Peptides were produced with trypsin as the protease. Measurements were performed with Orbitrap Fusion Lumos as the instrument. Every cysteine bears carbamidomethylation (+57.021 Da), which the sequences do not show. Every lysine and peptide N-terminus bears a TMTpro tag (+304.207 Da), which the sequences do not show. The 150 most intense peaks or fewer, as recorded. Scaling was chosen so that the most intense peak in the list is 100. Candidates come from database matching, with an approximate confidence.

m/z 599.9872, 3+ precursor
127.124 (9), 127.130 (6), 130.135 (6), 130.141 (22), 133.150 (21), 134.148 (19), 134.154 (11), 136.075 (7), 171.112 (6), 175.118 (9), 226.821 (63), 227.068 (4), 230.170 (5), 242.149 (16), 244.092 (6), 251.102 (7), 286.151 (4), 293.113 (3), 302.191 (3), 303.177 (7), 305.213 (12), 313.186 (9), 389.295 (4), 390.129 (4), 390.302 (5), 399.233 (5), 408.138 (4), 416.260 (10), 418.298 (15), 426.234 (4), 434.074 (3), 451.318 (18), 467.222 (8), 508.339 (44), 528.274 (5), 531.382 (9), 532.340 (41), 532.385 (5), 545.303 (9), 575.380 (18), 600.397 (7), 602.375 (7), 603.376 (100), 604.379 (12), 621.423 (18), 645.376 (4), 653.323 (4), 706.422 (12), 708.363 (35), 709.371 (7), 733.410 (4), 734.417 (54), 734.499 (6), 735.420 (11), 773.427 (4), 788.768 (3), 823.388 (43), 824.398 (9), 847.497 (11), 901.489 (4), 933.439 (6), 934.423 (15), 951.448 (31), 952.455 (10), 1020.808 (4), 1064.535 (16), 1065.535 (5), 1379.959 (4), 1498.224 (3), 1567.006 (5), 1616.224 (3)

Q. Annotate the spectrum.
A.
b3: 603.376
b4: 734.417
y6: 823.388
b2: 532.340
y5: 708.363
y7: 951.448
reporter: 130.141
reporter: 133.150
reporter: 134.148
a3: 575.380
int(LQ): 242.149
y8: 1064.535
b1: 418.298
y7-NH3: 934.423
b3 13C: 604.379
intact tag: 305.213
a4: 706.422
b4 13C: 735.420
b5: 847.497
reporter: 134.154
y7 13C: 952.455
y3: 416.260
y4: 545.303
y1: 175.118
y6 13C: 824.398
reporter: 127.124
y7-H2O++: 467.222
immonium Y: 136.075
y2: 303.177
y5 13C: 709.371
reporter: 130.135
y7-H2O: 933.439
int(QD): 244.092
reporter: 127.130
y8 13C: 1065.535
y3-NH3: 399.233
y4-NH3: 528.274
a1: 390.302
y2-NH3: 286.151
int(DYE): 408.138
int(DYE-H2O): 390.129
int(YE): 293.113

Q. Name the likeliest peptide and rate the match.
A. INAMLQDYELQR (secure, 99%)

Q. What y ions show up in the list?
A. y1, y2, y3, y4, y5, y6, y7 and y8.

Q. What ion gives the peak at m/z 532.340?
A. Ion b2 is the peak at m/z 532.340: the first 2 residues (IN), charge 1+.